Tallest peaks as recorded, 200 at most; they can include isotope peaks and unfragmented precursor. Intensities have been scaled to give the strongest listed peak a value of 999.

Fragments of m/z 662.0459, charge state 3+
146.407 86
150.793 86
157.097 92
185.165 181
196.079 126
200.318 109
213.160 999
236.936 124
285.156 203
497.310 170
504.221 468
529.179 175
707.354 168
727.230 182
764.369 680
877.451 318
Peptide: LVVIGAGVIGVELGSVW(+31.99)QR - 35% / none of these - 65%
Observed mass: 1983.116 Da
Fragment annotation: internal-GV (157.10); a_2 (185.17); b_2 (213.16); internal-GAGV (285.16); y_3-NH3 (504.22); y_5 (707.35); y_6 (764.37); y_7 (877.45)

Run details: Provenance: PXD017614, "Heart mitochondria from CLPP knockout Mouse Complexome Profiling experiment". Sample organism: Mus musculus. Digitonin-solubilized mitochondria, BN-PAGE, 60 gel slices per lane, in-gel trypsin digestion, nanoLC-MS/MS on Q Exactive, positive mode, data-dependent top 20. Sample conditions: material: heart mitochondria; extract: digitonin, BN-PAGE gel slices. For digestion, trypsin was used. Run on Q Exactive. Note that fragments of known charge are reported as if singly charged.